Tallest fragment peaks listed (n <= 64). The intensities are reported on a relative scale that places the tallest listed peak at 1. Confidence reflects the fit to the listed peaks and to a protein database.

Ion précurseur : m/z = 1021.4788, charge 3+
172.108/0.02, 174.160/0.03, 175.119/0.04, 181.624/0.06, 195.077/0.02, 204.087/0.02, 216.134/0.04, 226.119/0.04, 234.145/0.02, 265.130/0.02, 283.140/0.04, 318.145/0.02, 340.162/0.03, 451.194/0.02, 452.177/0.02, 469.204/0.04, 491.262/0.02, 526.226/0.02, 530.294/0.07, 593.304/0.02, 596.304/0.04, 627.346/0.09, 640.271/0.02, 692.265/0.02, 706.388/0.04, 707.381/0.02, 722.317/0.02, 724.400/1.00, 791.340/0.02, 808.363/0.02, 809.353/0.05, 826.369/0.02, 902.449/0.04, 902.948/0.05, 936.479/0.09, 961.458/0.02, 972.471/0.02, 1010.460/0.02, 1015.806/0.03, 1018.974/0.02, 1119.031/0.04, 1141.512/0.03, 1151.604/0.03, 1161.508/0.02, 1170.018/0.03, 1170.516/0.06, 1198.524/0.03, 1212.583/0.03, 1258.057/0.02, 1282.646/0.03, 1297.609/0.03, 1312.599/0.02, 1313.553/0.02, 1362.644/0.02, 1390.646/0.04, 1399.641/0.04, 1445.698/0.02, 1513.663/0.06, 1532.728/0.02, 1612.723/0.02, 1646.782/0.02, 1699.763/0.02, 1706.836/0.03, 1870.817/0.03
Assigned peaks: 234.15 -> y2, 530.29 -> y5, 627.35 -> y6, 724.40 -> y7, 936.48 -> y9, 1151.60 -> y11, 1282.65 -> y12, 1445.70 -> y13, 1646.78 -> y15, 961.46 -> y17(2+), 1018.97 -> y18(2+), 1119.03 -> y20(2+), 1297.61 -> y24(2+), 1390.65 -> y26(2+), 283.14 -> b3, 340.16 -> b4, 469.20 -> b5, 526.23 -> b6, 640.27 -> b7, 826.37 -> b9, 1141.51 -> b12, 1170.02 -> b22(2+), 216.13 -> y2-H2O, 706.39 -> y7-H2O, 1010.46 -> y18-NH3(2+), 265.13 -> b3-H2O, 451.19 -> b5-H2O, 452.18 -> b5-NH3, 808.36 -> b9-H2O, 1513.66 -> b15-NH3, 1161.51 -> b22-NH3(2+), 1258.06 -> b24-H2O(2+), 1015.81 -> p-NH3(3+), 226.12 -> internal PQ, 491.26 -> internal PPPAQ, 1170.52 -> b22(2+) 13C
Proposed peptide: GPQGEGNSVSLDFQNSYMSKPDPPPAQSK
Confidence: 0.99
Chemical formula: C131H200N36O47S; Precursor error: +1.9 ppm; Bond coverage: 17 of 28; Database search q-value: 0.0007; Observed mass: 3061.415 Da

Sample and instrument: The origin of the sample is Cricetulus griseus. Conditions of this sample: strain: CHO-K1GS (non-antibody producing); material: cell pellet; medium: CD FortiCHO with 4 mM L-glutamine; treatment: cycloheximide before harvest; dose: 100 µg/ml for 5 min; time: 96 h (exponential phase). Digest: trypsin. The fragmentation method was HCD, and the measurements were made on Orbitrap Eclipse.